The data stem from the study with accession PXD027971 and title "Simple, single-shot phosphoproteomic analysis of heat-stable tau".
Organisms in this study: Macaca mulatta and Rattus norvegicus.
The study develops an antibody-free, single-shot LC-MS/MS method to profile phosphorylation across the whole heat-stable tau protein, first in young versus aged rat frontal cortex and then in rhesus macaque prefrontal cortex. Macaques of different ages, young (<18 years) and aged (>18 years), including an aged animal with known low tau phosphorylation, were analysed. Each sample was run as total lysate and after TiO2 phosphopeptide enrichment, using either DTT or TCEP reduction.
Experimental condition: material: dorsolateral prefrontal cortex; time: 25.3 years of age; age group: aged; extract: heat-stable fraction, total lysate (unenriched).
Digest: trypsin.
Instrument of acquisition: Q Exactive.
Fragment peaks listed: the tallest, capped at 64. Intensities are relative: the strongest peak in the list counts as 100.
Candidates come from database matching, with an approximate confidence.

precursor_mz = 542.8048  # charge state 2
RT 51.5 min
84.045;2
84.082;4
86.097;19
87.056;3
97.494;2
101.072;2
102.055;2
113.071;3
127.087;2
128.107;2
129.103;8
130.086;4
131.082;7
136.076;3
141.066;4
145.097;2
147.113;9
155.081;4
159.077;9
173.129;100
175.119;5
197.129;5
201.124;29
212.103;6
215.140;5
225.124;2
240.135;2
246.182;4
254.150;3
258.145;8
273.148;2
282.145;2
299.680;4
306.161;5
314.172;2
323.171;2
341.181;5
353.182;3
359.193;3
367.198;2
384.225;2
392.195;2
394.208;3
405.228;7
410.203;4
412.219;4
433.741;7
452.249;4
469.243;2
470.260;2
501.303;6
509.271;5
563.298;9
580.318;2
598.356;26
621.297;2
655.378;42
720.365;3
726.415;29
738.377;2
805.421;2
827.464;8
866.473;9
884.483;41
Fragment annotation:
  147.113 y1
  246.182 y2
  501.303 y5
  598.356 y6
  299.680 y6 2+
  655.378 y7
  726.415 y8
  827.464 y9
  884.483 y10
  201.124 b2
  258.145 b3
  359.193 b4
  129.103 y1-H2O
  130.086 y1-NH3
  405.228 y9-H2O 2+
  866.473 y10-H2O
  433.741 y10-H2O 2+
  240.135 b3-H2O
  341.181 b4-H2O
  412.219 b5-H2O
  469.243 b6-H2O
  173.129 a2
  127.087 GP-CO internal
  131.082 GT-CO internal
  141.066 GT-H2O internal
  155.081 GP internal
  159.077 GT internal
  282.145 PPS internal
  323.171 AGPP internal
  353.182 PPSA internal
  452.249 PPSAV internal
  84.082 imm. K-NH3
  86.097 imm. L/I
Best hit: SLGTAGPPSAVK
How sure: 99%
Modifications: none
Elemental formula: C47H81N13O16
Theoretical neutral mass: 1083.5924 Da
Mass error: +2.4 ppm
Share of listed intensity explained: 81%
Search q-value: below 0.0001
From protein: G protein-regulated inducer of neurite outgrowth 1 (GPRIN1, H9FPJ5)
Protein's organism: Macaca mulatta